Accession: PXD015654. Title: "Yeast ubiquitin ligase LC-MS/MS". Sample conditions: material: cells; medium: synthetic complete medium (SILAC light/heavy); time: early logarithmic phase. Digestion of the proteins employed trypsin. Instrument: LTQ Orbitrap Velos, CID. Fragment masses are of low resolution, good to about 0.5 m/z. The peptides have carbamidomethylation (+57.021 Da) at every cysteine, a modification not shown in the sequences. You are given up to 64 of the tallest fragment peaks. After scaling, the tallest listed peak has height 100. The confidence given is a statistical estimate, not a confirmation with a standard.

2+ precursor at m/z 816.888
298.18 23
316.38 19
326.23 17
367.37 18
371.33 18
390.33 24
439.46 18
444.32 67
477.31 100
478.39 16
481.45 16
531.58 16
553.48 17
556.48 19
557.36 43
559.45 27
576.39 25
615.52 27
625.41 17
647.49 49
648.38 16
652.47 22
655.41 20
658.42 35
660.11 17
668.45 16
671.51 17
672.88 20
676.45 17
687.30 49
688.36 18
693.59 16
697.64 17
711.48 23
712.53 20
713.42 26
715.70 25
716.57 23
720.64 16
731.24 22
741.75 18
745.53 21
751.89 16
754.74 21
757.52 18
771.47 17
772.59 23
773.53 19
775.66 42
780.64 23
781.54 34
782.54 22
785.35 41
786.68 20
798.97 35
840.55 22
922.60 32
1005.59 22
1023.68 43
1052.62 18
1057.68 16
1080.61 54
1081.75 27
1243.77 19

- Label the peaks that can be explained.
  477.31 is y4, 576.39 is y5 +V, 647.49 is y6 +A, 775.66 is y7 +Q, 922.60 is y8 +F, 1023.68 is y9 +T, 1080.61 is y10 +G, 1243.77 is y11 +Y, 390.33 is b3 +LEM[Oxidation], 553.48 is b4 +Y, 711.48 is b6 +GT, 1057.68 is b9 +FQA, 559.45 is y5-NH3, 757.52 is y7-H2O, 840.55 is b7-H2O, 478.39 is y4 13C, 648.38 is y6 13C, 1081.75 is y10 13C

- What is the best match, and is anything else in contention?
  LEM[Oxidation]YGTFQAVNTSR
Probability: 99%

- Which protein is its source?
  ADP-ribosylation factor GTPase-activating protein effector protein 1 (AGE1, Q04412), residues 396 to 409.

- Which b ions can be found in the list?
  b3, b4, b6 and b9.